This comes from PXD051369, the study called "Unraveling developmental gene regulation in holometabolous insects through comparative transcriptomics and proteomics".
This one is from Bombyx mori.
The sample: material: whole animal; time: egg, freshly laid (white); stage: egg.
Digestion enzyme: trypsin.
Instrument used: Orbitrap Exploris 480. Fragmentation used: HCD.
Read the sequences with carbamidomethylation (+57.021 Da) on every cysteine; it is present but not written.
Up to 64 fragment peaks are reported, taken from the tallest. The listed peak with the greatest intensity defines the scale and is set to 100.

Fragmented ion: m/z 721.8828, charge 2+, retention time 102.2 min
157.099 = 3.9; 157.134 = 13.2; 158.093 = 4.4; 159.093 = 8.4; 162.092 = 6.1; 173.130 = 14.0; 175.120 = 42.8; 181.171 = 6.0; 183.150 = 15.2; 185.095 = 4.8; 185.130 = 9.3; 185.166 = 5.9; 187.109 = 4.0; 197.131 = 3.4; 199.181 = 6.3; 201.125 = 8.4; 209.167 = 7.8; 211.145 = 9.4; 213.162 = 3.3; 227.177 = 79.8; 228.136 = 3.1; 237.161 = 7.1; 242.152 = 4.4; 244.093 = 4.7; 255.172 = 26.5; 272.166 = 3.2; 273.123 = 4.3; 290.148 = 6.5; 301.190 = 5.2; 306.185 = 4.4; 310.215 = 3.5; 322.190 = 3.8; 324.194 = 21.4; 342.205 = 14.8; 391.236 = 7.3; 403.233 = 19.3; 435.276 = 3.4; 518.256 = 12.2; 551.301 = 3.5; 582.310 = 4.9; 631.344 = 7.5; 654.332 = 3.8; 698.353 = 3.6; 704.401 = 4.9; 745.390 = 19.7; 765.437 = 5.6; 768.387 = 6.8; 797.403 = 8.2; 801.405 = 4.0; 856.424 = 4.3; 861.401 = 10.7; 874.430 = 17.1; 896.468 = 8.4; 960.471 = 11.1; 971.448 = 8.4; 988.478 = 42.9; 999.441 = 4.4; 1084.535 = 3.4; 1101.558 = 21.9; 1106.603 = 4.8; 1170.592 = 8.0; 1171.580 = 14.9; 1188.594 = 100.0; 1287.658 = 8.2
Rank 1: [Acetyl]-LVSLNENLDIDR (prob. 80%)
Marked peaks:
- y10, 1188.594
- a2, 227.177
- y8, 988.478
- y1, 175.120
- b2, 255.172
- y9, 1101.558
- b3-H2O, 324.194
- y6, 745.390
- y3, 403.233
- y7, 874.430
- b3, 342.205
- SL-CO internal, 173.130
- y4, 518.256
- SL internal, 201.125
- y8-NH3, 971.448
- y11, 1287.658
- y10-H2O, 1170.592
- y5, 631.344
- b2-H2O, 237.161
- y2, 290.148
- NE internal, 244.093
- y1-NH3, 158.093
- y7-H2O, 856.424
- y2-NH3, 273.123
- VS internal, 187.109
- y9-NH3, 1084.535
- LN internal, 228.136